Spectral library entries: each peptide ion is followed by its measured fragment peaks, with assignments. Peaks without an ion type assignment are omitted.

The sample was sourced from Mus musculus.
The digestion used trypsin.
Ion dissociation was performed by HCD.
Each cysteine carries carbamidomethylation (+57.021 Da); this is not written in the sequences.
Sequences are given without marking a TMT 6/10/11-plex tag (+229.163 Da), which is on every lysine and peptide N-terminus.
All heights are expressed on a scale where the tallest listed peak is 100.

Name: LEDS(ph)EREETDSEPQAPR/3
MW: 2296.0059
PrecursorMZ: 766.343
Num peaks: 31
101.072 4 imm. Q
102.056 12 imm. E
112.088 6 imm. R-17
158.093 4 y1-17
175.119 21 y1
226.119 14 PQ internal
230.171 50 intact tag
255.146 22 y2-17
272.173 17 y2
297.157 5 PQA internal
315.260 5 a1
343.210 5 y3
343.255 13 b1
471.247 7 b6-98^2
472.297 5 b2
551.293 13 y5-17
568.322 54 y5
587.325 14 b3
656.347 14 b4-98
707.834 5 y12^2
708.332 37 b10-98^2
733.685 100 prec-98^3
772.355 7 y13^2
784.397 41 y7
785.388 6 b5-98
806.870 6 y14-98^2
816.366 29 b12-98^2
928.916 20 b14-98^2
1000.467 15 y9
1240.546 5 y11-18
1258.548 5 y11
Assignment confidence: 0.99

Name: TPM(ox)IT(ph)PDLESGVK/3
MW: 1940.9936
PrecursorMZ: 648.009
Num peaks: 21
102.056 11 imm. E
230.171 66 intact tag
303.224 6 a1
326.171 7 PDL internal
331.219 54 b1
376.277 100 y1
475.345 24 y2
511.311 20 b3-64
532.367 50 y3
575.308 39 b3
601.390 4 y4-18
619.400 78 y4
624.395 4 b4-64
660.394 4 a4
688.394 21 b4
730.429 10 y5-18
748.441 25 y5
771.429 39 b5-98
861.523 5 y6
983.511 4 b7-98
984.515 4 b7-98 isotope
Assignment confidence: 0.99